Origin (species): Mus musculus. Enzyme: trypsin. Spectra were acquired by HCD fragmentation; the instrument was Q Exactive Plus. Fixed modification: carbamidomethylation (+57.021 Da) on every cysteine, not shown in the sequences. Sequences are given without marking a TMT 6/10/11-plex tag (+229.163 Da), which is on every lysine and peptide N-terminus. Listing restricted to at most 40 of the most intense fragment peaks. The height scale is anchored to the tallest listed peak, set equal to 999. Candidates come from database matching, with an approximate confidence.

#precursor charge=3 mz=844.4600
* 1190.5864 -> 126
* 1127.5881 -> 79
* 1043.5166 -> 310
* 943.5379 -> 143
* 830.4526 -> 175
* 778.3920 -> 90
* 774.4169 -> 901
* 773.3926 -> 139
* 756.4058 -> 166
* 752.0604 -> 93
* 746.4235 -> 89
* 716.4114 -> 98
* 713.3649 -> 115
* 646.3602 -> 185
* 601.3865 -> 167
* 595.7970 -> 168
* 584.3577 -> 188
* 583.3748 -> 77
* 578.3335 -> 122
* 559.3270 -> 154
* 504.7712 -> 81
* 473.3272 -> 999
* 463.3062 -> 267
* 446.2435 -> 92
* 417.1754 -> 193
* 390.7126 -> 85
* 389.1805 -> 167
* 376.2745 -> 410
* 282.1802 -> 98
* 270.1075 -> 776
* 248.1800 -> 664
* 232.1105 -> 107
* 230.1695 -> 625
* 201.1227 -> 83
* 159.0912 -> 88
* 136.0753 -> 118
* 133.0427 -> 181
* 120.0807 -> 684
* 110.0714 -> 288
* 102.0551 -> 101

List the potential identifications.
ESLSQPGDFVLSVLNDQPK, firm

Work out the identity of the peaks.
102.0551 imm E, 120.0807 imm F, 201.1227 internal SL, 230.1695 whole tag, 270.1075 internal PGD, 376.2745 y1, 417.1754 internal PGDF, 446.2435 b2, 473.3272 y2, 559.3270 b3, 583.3748 y3-H2O, 584.3577 y3-NH3, 601.3865 y3, 646.3602 b4, 716.4114 y4, 746.4235 a5, 756.4058 b5-H2O, 774.4169 b5, 830.4526 y5, 943.5379 y6, 1043.5166 b8, 1190.5864 b9

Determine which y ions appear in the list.
y1, y2, y3, y4, y5 and y6.